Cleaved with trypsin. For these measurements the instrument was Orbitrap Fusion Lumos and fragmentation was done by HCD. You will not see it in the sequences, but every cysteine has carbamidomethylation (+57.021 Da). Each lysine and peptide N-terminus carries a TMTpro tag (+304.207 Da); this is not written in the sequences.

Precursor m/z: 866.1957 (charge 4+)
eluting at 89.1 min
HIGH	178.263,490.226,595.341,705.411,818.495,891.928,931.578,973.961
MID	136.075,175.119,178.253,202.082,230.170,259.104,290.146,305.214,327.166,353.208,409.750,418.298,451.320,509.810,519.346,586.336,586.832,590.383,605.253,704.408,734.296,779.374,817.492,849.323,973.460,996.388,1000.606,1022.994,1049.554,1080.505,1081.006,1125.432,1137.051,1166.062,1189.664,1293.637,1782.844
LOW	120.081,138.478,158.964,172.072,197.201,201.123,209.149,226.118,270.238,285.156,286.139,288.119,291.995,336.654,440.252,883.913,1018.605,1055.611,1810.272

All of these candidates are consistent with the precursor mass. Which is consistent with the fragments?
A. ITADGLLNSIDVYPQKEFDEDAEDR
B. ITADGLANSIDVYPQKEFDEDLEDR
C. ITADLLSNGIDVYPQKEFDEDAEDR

ITADLLSNGIDVYPQKEFDEDAEDR, candidate C. Compare the matched b and y ions: 20 for A, 6 for B and 23 for C.

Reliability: confident, 99%
Fragment annotation: 705.41 is b4 | 818.50 is b5 | 891.93 is y12 2+ | 931.58 is b6 | 973.96 is y13 2+ 13C | 490.23 is y4 | 418.30 is b1 | 1081.01 is y15 2+ 13C | 175.12 is y1 | 973.46 is y13 2+ | 734.30 is y6 | 1080.51 is y15 2+ | 1022.99 is y14 2+ | 136.08 is imm(Y) | 259.10 is internal SNG | 779.37 is y10 2+ | 305.21 is tag ion | 519.35 is b2 | 605.25 is y5 | 849.32 is y7 | 1137.05 is y16 2+ | 1125.43 is y9 | 290.15 is y2 | 996.39 is y8 | 1782.84 is y12 | 202.08 is internal SN | 590.38 is b3 | 1189.66 is b9 | 1000.61 is b7-H2O | 1049.55 is internal PQKEFD | 288.12 is internal TAD | 1018.61 is b7 | 226.12 is internal PQ | 120.08 is imm(F) | 286.14 is internal GID | 201.12 is internal LS | 285.16 is internal NGI | 172.07 is internal NG